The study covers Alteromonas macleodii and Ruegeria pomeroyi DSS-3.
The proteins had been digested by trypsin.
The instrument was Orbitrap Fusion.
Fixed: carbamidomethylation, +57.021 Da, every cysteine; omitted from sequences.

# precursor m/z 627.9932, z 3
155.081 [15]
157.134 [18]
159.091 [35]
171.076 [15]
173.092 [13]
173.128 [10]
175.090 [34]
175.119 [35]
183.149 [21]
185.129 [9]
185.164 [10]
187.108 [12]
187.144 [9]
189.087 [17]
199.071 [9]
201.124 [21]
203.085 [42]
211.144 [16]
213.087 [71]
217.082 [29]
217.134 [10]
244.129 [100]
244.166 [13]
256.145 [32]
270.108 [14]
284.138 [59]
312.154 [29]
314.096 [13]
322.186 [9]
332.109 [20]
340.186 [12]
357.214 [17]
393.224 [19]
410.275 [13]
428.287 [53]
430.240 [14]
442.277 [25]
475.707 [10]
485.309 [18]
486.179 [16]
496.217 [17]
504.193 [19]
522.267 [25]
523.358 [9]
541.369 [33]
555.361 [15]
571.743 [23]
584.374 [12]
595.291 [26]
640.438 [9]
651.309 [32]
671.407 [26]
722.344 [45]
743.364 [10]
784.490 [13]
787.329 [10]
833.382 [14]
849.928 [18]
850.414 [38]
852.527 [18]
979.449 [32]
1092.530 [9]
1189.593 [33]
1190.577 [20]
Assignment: TDDTAPWPDVLSVKLPQ
Confidence: 99%
Calculated mass: 1880.9520 Da | Backbone bonds with an ion: 11 of 16 | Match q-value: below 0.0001 | Taxon: Ruegeria pomeroyi | Residues the ladder does not order: T1-D2, T4-A5, P6-W7, P8-D9, P16-Q17
Peak assignments: 244.129 (y2), 357.214 (y3), 485.309 (y4), 584.374 (y5), 671.407 (y6), 784.490 (y7), 442.277 (y8(2+)), 217.082 (b2), 332.109 (b3), 504.193 (b5), 787.329 (b7), 340.186 (y3-NH3), 199.071 (b2-H2O), 314.096 (b3-H2O), 486.179 (b5-H2O), 189.087 (a2), 312.154 (internal PDV), 428.287 (internal LSVK), 496.217 (internal PWPD), 595.291 (internal PWPDV), 159.091 (immonium W)
Looks chimeric with: AMISGSFPLEQAEEAFR (3+), giving 175.119 (y1), 203.085 (b2), 322.186 (y2), 393.224 (y3), 522.267 (y4), 651.309 (y5), 722.344 (y6), 979.449 (y8), 1092.530 (y9)